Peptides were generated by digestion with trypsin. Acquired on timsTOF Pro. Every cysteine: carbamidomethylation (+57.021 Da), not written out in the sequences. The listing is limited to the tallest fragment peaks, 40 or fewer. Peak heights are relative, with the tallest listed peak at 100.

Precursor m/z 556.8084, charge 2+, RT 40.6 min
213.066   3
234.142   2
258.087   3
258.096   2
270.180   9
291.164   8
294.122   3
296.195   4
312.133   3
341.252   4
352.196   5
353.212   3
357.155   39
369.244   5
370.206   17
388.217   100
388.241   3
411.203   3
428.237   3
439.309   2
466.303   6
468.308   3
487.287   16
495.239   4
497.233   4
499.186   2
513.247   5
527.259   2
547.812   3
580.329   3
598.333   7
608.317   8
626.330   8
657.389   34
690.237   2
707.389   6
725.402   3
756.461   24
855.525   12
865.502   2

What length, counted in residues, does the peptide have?
11 residues long.

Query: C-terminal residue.
That is lysine (K).

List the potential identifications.
CPVVGLVPGSK, very high, 99%

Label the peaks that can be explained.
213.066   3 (unknown)
234.142   2 (y2)
258.087   3 (b2)
258.096   2 (unknown)
270.180   9 (int VGL)
291.164   8 (y3)
294.122   3 (unknown)
296.195   4 (int PVV)
312.133   3 (unknown)
341.252   4 (unknown)
352.196   5 (unknown)
353.212   3 (unknown)
357.155   39 (b3)
369.244   5 (unknown)
370.206   17 (y4-H2O)
388.217   100 (y4)
388.241   3 (unknown)
411.203   3 (unknown)
428.237   3 (unknown)
439.309   2 (unknown)
466.303   6 (int PVVGL)
468.308   3 (unknown)
487.287   16 (y5)
495.239   4 (b5-H2O)
497.233   4 (unknown)
499.186   2 (unknown)
513.247   5 (b5)
527.259   2 (unknown)
547.812   3 (parent-H2O^2)
580.329   3 (unknown)
598.333   7 (a6)
608.317   8 (b6-H2O)
626.330   8 (b6)
657.389   34 (y7)
690.237   2 (unknown)
707.389   6 (b7-H2O)
725.402   3 (b7)
756.461   24 (y8)
855.525   12 (y9)
865.502   2 (unknown)

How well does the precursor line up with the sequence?
Calc. m/z 556.8103, error -3.3 ppm.